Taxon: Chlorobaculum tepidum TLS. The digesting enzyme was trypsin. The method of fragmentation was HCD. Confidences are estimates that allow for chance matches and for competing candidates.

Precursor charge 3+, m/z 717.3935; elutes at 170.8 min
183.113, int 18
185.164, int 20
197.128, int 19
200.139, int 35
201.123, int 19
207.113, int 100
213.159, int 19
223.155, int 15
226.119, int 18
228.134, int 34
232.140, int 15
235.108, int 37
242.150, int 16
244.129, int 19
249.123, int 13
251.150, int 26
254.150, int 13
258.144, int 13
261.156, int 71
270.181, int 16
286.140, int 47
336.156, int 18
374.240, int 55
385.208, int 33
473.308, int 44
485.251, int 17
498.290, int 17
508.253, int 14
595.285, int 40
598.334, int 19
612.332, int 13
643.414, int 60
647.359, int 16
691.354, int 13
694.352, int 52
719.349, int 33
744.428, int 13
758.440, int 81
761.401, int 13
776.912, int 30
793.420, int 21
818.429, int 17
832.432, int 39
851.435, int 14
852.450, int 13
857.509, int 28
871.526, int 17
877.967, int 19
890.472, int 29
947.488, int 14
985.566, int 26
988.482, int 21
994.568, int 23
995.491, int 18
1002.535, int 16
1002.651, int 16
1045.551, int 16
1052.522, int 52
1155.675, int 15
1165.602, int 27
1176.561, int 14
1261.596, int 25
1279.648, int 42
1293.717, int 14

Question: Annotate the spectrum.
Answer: 261.156 = y2 +NK | 374.240 = y3 +I | 473.308 = y4 +V | 643.414 = y6 +GI | 758.440 = y7 +D | 871.526 = y8 +I | 985.566 = y9 +N | 1155.675 = y11 +GI | 235.108 = b2 +AY | 336.156 = b3 +T | 719.349 = b6 +FVH | 832.432 = b7 +L | 995.491 = b8 +Y | 1052.522 = b9 +G | 1165.602 = b10 +I | 1279.648 = b11 +N | 1002.535 = b18++ | 244.129 = y2-NH3 | 207.113 = a2 | 691.354 = a6 | 185.164 = internal-IV-CO | 200.139 = internal-IN-CO | 213.159 = internal-IV | 223.155 = internal-HL-CO | 228.134 = internal-IN | 249.123 = internal-TF | 251.150 = internal-HL | 270.181 = internal-GIV | 286.140 = internal-IDG | 385.208 = internal-DGIV | 485.251 = internal-TFVH

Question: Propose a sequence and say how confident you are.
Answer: AYTFVHLYGINIDGIVINK, 0.99
Likely also present: VKTDEETGQTLIAGMGELHLEILVDR (4+, m/z 717.63): 744.428 = y6 | 857.509 = y7 | 994.568 = y8 | 1293.717 = y11